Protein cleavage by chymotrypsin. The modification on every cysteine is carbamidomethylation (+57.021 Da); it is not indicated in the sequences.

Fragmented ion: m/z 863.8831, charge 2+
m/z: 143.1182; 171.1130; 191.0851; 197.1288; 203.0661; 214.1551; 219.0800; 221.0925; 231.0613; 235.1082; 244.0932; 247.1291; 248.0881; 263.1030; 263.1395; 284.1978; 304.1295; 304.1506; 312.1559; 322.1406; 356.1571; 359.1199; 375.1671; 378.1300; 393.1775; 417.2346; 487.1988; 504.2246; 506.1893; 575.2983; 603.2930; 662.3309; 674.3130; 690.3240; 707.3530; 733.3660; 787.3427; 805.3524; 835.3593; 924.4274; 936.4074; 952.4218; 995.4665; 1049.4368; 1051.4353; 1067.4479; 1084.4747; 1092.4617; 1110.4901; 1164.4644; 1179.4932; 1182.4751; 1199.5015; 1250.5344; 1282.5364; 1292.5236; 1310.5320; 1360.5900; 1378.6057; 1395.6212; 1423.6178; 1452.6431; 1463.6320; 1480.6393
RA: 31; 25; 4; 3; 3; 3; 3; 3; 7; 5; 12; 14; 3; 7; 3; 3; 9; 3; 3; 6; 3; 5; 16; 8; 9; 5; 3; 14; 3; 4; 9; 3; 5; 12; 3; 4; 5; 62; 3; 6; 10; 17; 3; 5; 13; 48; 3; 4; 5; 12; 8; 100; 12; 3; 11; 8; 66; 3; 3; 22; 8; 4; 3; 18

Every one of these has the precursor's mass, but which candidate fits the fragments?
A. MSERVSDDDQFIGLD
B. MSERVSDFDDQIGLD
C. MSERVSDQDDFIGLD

Answer: B, MSERVSDFDDQIGLD. How many b and y ions does each candidate match? 11 for A, 14 for B and 11 for C.

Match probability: 0.99
Peak labels: [(143.1182, "IG-CO internal"), (171.1130, "IG internal"), (191.0851, "a2+"), (203.0661, "SD internal"), (219.0800, "b2+"), (231.0613, "DD internal"), (235.1082, "DF-CO internal"), (244.0932, "DQ internal"), (247.1291, "y2+"), (263.1030, "DF internal"), (284.1978, "IGL internal"), (304.1506, "y3+"), (359.1199, "DDQ internal"), (378.1300, "DFD internal"), (417.2346, "y4+"), (487.1988, "b4-NH3+"), (504.2246, "b4+"), (506.1893, "FDDQ internal"), (575.2983, "a5+"), (603.2930, "b5+"), (662.3309, "a6+"), (690.3240, "b6+"), (787.3427, "b7-H2O+"), (805.3524, "b7+"), (924.4274, "a8+"), (952.4218, "b8+"), (1049.4368, "b9-H2O+"), (1067.4479, "b9+"), (1164.4644, "b10-H2O+"), (1182.4751, "b10+"), (1282.5364, "a11+"), (1292.5236, "b11-H2O+"), (1310.5320, "b11+"), (1395.6212, "a12+"), (1423.6178, "b12+"), (1452.6431, "a13+"), (1480.6393, "b13+")]